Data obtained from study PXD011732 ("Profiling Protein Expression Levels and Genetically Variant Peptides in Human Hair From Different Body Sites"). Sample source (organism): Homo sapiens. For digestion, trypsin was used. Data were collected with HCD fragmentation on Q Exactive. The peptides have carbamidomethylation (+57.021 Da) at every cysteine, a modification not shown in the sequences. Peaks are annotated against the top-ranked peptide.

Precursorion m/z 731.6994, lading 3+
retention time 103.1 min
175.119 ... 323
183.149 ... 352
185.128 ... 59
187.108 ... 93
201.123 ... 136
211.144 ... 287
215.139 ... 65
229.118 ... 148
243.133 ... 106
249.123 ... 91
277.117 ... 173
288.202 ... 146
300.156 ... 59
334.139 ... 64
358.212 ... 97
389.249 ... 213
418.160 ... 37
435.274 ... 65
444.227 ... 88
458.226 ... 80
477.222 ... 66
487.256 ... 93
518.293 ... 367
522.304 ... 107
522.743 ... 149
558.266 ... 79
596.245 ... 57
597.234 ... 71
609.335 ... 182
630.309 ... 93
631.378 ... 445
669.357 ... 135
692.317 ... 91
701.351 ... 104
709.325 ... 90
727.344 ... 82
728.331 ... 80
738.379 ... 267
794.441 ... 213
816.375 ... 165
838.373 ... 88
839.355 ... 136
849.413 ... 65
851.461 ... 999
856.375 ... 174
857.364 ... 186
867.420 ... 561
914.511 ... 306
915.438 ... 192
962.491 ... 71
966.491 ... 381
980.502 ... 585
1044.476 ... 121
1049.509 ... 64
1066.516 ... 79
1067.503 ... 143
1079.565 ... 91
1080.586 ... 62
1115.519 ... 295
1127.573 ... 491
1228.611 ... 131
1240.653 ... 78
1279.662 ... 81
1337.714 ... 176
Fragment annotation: none
Top hit: unassigned
Observed mass: 2192.076 Da